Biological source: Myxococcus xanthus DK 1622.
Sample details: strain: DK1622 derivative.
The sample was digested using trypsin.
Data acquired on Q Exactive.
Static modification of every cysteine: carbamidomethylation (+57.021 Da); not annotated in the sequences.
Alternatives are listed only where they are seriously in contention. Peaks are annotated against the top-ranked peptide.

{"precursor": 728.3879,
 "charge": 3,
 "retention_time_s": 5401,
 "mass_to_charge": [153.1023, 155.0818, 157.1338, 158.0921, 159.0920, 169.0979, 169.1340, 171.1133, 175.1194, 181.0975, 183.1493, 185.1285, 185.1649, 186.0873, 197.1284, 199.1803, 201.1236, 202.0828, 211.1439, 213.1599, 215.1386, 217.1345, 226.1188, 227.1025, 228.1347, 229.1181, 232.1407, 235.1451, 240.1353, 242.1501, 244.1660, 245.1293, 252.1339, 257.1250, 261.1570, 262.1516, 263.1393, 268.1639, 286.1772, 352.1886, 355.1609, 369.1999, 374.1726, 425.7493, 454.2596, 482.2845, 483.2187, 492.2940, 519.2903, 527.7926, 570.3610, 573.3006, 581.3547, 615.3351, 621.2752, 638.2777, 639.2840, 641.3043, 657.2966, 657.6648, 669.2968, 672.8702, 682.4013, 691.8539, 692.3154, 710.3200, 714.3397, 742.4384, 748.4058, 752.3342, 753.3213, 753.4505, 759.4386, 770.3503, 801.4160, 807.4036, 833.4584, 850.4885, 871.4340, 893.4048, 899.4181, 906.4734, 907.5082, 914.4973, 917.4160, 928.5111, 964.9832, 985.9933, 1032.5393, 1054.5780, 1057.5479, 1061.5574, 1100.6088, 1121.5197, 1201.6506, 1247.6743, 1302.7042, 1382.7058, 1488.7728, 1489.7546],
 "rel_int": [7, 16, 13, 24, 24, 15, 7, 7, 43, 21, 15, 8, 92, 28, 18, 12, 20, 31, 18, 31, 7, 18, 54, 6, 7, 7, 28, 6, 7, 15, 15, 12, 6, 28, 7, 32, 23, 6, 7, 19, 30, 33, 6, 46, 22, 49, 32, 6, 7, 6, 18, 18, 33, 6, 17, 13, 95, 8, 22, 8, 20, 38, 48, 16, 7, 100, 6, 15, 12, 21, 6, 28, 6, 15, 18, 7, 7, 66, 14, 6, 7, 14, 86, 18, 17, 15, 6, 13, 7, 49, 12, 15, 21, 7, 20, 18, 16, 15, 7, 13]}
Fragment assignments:
- 175.1194: y1
- 232.1407: y2
- 369.1999: y3
- 482.2845: y4
- 581.3547: y5
- 682.4013: y6
- 850.4885: y8
- 425.7493: y8^2+
- 907.5082: y9
- 454.2596: y9^2+
- 1054.5780: y10
- 527.7926: y10^2+
- 1201.6506: y11
- 1302.7042: y12
- 1488.7728: y13
- 985.9933: y17^2+
- 657.6648: y17^3+
- 213.1599: b2
- 158.0921: y1-NH3
- 833.4584: y8-NH3
- 185.1649: a2
- 226.1188: internal GPA
- 355.1609: internal PQE
- 483.2187: internal PQEQ
- 669.2968: internal PQEQW
- 770.3503: internal PQEQWT
- 159.0920: W immonium
Suggested sequence: LVPQEQWTFFGPATVLHGR
Confidence: confident
Mods: none
Monoisotopic mass: 2182.1324 Da
Error: +4.4 ppm
Backbone bonds with an ion: 13 of 18
Source protein: Endonuclease III (nth, Q1D7M2)
Species: Myxococcus xanthus
Observed mass: 2182.142 Da
Residues the ladder does not order: L1-V2, P3-Q6, P12-A13